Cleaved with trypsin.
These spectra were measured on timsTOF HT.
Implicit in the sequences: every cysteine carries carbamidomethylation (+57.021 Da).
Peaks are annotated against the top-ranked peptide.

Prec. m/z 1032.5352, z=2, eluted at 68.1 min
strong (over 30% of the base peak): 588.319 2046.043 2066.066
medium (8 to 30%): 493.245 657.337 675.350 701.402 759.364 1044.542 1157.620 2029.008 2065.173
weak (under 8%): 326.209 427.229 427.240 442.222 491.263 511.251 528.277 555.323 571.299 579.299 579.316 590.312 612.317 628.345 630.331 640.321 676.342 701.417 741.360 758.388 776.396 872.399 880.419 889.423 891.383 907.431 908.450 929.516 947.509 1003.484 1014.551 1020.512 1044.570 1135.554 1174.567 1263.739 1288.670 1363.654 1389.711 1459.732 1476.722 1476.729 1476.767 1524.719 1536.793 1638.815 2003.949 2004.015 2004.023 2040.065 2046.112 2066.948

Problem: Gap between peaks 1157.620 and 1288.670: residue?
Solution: A residue mass of 131.040, that of methionine (M), matches the observed gap of 131.050.

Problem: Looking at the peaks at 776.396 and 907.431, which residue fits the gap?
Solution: The difference is 131.035, which corresponds to methionine (M), residue mass 131.040.

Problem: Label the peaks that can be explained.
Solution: 491.263 y4 | 588.319 y5 | 701.402 y6 | 929.516 y8 | 1044.542 y9 | 1157.620 y10 | 579.316 y10++ | 1288.670 y11 | 1389.711 y12 | 1536.793 y13 | 427.229 b4 | 528.277 b5 | 675.350 b6 | 776.396 b7 | 907.431 b8 | 1020.512 b9 | 1135.554 b10 | 1363.654 b12 | 1476.729 b13 | 571.299 y5-NH3 | 511.251 b5-NH3 | 657.337 b6-H2O | 758.388 b7-H2O | 759.364 b7-NH3 | 889.423 b8-H2O | 1003.484 b9-NH3 | 1459.732 b13-NH3 | 493.245 int. FTMI

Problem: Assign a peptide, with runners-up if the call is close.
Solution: QGLQTFTMIN(deam)DLIPNMVK
Conf.: 99%

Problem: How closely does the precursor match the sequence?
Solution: The computed m/z is 1032.5288; the error is therefore +6.2 ppm.